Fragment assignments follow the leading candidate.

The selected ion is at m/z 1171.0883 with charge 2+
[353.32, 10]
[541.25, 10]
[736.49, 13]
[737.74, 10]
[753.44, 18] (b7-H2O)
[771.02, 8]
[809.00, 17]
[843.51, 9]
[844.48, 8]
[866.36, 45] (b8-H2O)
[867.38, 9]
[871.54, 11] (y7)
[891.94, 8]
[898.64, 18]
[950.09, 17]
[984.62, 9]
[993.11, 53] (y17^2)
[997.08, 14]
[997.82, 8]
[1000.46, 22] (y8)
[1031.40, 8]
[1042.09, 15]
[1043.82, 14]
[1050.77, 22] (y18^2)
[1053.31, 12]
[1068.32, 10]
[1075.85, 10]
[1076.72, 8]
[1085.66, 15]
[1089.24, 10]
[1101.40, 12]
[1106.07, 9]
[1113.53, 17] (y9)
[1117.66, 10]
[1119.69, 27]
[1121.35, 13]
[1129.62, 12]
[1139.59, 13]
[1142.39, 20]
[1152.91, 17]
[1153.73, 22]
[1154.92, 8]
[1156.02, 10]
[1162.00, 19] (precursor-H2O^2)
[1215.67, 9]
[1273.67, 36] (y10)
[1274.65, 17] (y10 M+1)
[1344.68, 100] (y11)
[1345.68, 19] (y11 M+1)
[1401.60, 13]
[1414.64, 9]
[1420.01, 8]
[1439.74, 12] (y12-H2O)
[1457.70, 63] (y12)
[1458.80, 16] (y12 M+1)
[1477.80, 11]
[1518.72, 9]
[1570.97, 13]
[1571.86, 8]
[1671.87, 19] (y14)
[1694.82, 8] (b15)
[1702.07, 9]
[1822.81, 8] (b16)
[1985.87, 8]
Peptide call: [Carbamidomethyl]-AIDGQQTIIAC[Carbamidomethyl]IESHQFQPK - 0.60; AID[Carbamidomethyl]GQQTIIAC[Carbamidomethyl]IESHQFQPK - 0.05
Same sequence; the site is what is uncertain.

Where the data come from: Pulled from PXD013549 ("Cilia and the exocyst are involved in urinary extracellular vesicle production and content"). The sample originates from Canis lupus familiaris. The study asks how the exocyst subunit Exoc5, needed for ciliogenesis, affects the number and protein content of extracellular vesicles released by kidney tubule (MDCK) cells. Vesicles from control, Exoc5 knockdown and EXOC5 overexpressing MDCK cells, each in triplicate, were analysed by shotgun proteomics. Experimental condition: strain: MDCK; material: extracellular vesicles from conditioned medium; medium: MEM with 5% exosome-depleted FBS; extract: ultracentrifugation pellet, tryptic digest. The digest was prepared with trypsin. Analysis was carried out on LTQ Orbitrap Elite. Expect fragment mass errors of up to 0.5 m/z.